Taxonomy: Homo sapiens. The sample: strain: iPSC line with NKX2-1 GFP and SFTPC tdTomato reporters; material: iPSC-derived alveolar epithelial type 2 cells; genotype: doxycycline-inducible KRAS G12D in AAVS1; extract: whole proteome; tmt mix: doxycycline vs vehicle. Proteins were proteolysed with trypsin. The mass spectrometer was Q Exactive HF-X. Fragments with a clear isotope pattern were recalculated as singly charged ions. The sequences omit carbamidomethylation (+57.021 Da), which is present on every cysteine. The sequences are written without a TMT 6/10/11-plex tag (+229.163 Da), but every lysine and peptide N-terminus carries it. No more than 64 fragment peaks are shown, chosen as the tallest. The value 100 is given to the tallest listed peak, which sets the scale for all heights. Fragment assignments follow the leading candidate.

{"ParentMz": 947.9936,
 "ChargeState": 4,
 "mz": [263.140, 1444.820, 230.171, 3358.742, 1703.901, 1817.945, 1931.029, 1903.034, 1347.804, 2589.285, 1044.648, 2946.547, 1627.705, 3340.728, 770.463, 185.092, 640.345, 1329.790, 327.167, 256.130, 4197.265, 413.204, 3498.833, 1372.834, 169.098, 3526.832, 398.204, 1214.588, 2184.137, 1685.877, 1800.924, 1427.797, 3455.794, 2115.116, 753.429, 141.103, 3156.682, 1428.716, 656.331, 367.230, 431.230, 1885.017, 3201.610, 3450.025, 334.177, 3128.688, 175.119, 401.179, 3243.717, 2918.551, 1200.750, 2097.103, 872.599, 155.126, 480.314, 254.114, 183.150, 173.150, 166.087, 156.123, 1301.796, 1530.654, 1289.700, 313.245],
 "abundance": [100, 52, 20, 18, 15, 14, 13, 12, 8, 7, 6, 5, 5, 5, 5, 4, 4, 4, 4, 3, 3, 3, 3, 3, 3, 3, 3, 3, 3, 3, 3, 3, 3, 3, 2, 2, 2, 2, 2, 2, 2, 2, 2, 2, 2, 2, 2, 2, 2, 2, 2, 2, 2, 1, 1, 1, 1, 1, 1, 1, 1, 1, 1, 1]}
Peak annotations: internal PA-CO 141.103 | y1 166.087 | internal PA 169.098 | internal PS 185.092 | cleaved tag 230.171 | y2 263.140 | y3 334.177 | internal DRE 401.179 | internal PLSD 413.204 | y4 431.230 | b4 872.599 | b6 1044.648 | b7 1200.750 | a8 1301.796 | b8 1329.790 | b9-NH3 1427.797 | b9 1444.820 | b12-H2O 1685.877 | b12 1703.901 | b13-NH3 1800.924 | b13 1817.945 | a14 1903.034 | b14 1931.029 | b16-H2O 2097.103 | b16 2115.116 | b17-H2O 2184.137 | b22 2589.285 | a23 2918.551 | b23 2946.547 | a25 3128.688 | b25 3156.682 | b26 3243.717 | b27-H2O 3340.728 | b27 3358.742 | b28 3455.794 | a29 3498.833 | b29 3526.832
Putative IDs:
- SKVVGDREN[Deamidated]GSDNLPSSAGSGDKPLSDPAPF - 0.98
Mods: deamidation on N9; Elemental formula: C154[13C]12H265N40[15N]3O57; Theoretical neutral mass: 3787.9473 Da; Order taken from the database: S1-V4, G5-D6, G10-D12, P15-S16, S17-D22, P24-L25